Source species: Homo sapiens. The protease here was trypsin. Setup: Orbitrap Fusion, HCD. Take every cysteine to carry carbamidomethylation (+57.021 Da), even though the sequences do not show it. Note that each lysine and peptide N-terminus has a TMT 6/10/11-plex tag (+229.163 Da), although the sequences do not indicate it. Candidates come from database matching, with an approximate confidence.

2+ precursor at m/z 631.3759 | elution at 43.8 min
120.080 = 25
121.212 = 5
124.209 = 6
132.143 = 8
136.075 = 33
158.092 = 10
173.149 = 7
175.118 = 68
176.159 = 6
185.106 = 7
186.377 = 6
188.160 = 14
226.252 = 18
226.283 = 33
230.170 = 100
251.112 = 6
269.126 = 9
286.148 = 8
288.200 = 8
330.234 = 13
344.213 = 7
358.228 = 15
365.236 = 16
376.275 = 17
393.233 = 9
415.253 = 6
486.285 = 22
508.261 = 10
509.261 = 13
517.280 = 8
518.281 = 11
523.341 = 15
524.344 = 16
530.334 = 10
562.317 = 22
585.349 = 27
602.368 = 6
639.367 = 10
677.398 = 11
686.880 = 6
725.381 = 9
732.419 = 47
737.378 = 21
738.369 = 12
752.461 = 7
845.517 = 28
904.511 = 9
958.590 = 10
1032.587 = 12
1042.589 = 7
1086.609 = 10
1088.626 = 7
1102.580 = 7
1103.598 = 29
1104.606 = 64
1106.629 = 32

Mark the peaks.
y1 +R at 175.118 | y4 +LLE at 530.334 | y5 +F at 677.398 | y7 +QV at 904.511 | b1 +Q at 358.228 | b2 +Q at 486.285 | b3 +V at 585.349 | b4 +F at 732.419 | b5 +L at 845.517 | b6 +L at 958.590 | y1-17 at 158.092 | y2-18 at 286.148 | a1 at 330.234 | F immonium at 120.080 | whole tag at 230.170

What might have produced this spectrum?
QQVFLLER
Posterior probability: 0.99

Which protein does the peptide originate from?
Mitochondrial genome maintenance exonuclease 1 (MGME1, Q9BQP7), residues 144 to 151.